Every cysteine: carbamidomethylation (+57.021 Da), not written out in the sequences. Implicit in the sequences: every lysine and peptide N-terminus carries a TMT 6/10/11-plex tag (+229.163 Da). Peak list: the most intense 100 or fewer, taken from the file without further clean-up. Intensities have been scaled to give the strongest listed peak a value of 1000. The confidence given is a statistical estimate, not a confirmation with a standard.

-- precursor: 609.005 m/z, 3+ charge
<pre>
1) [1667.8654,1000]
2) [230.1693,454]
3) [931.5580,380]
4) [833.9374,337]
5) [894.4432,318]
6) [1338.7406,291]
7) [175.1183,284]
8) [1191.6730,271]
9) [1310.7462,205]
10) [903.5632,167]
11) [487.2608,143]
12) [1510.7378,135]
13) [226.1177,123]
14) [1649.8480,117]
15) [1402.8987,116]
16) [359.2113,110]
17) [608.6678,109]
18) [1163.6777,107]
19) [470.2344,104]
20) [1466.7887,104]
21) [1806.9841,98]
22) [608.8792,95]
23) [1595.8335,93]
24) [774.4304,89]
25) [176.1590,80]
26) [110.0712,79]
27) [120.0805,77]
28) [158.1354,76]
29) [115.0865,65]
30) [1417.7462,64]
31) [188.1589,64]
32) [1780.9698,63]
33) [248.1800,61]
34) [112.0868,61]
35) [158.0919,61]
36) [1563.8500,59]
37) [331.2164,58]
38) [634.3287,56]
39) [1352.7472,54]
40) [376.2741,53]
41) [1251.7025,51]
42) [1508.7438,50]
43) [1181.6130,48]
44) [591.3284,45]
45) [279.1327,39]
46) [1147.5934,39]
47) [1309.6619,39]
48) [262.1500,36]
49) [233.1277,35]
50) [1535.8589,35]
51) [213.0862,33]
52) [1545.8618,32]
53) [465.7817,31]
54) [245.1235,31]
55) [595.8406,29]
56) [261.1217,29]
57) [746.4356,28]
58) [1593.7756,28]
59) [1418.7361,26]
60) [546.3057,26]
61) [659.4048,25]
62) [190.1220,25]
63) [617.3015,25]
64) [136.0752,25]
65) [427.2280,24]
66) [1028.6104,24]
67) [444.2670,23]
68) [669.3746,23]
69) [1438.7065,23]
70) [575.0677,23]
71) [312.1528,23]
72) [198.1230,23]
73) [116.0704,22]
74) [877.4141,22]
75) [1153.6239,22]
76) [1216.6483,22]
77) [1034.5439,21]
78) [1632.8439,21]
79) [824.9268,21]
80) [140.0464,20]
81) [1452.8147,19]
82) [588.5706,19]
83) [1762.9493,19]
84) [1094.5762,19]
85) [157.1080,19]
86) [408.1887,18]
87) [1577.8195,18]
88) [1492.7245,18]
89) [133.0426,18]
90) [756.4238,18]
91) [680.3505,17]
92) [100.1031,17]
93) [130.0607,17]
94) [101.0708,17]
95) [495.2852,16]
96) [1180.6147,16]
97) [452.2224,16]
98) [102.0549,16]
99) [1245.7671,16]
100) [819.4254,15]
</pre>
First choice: ENTKPYFPQSR
How sure: 99%
Molecular formula: C77[13C]8H131N19[15N]2O23
Calculated mass: 1823.9936 Da
Bond coverage: 9 of 10
Precursor neutral mass: 1823.993 Da
Labelled peaks: y1 (175.1183), y2 (262.1500), y4 (487.2608), y5 (634.3287), y7 (894.4432), y8 (1251.7025), y9 (1352.7472), y10 (1466.7887), b1 (359.2113), b4 (931.5580), b5 (1028.6104), b6 (1191.6730), b7 (1338.7406), b9 (1563.8500), y1-H2O (157.1080), y1-NH3 (158.0919), y2-NH3 (245.1235), y4-NH3 (470.2344), y5-NH3 (617.3015), y7-NH3 (877.4141), a1 (331.2164), a3 (546.3057), a4 (903.5632), a6 (1163.6777), a7 (1310.7462), a9 (1535.8589), int(PYF) (408.1887), Imm-Q (101.0708), Imm-E (102.0549), Imm-R-NH3 (112.0868), Imm-F (120.0805), Imm-Y (136.0752), whole tag (230.1693)

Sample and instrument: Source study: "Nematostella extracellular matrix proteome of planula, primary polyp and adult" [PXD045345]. Source organism: Nematostella vectensis. Digest: trypsin. What were the spectra measured on? Q Exactive.